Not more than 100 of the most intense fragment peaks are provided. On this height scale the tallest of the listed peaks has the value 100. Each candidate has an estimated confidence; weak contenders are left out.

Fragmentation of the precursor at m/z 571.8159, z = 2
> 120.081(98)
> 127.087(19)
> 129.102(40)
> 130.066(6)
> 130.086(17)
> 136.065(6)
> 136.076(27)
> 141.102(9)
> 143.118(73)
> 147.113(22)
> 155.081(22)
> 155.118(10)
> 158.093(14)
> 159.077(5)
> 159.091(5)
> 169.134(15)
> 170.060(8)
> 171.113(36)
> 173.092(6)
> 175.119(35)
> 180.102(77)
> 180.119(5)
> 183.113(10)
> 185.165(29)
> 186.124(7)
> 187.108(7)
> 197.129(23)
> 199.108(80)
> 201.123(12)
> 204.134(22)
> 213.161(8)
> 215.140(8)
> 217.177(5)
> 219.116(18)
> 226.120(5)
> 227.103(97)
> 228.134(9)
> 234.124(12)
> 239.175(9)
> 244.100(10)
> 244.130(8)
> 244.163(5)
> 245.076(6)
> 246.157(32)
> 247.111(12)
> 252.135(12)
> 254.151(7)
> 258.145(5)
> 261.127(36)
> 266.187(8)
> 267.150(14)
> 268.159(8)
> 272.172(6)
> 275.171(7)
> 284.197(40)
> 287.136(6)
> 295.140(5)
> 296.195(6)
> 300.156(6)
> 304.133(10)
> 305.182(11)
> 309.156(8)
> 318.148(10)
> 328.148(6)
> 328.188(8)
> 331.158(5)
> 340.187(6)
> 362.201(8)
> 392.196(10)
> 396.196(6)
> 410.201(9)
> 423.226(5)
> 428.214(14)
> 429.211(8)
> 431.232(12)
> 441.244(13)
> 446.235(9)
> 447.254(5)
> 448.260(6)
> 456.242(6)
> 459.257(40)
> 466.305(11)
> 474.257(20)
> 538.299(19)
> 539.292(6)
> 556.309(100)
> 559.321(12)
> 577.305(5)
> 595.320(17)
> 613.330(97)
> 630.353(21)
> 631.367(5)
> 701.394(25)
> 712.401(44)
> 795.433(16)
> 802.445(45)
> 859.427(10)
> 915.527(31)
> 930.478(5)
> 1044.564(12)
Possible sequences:
1. GILM(ox)VGPPGTGK [99%]
Precursor error: +0.6 ppm | Backbone bonds with an ion: 10 of 11 | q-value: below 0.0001 | Protein's organism: Proteus mirabilis | Observed mass: 1141.617 Da | Residues the ladder does not order: G1-I2
Peak annotations:
129.10	y1-H2O
130.09	y1-NH3
143.12	a2
147.11	y1
171.11	b2
186.12	y2-H2O
187.11	y2-NH3
204.13	y2
252.14	int. GPP
254.15	int. VGP
266.19	b3-H2O
284.20	b3
304.13	int. M(ox)VG
305.18	y3
309.16	int. GPPG
362.20	y4
410.20	int. PPGTG
431.23	b4
441.24	y5-H2O
459.26	y5
466.31	b5-CH4SO
538.30	y6-H2O
556.31	y6
595.32	y7-H2O
613.33	y7
712.40	y8
795.43	y9-CH4SO
859.43	y9

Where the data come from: Organisms in this study: Candida albicans and Proteus mirabilis HI4320. The sample: strain: HI4320; medium: KBM cell culture medium; treatment: none (unconditioned medium); time: 5 h. Proteins were subjected to digestion with trypsin. The instrument was Q Exactive HF.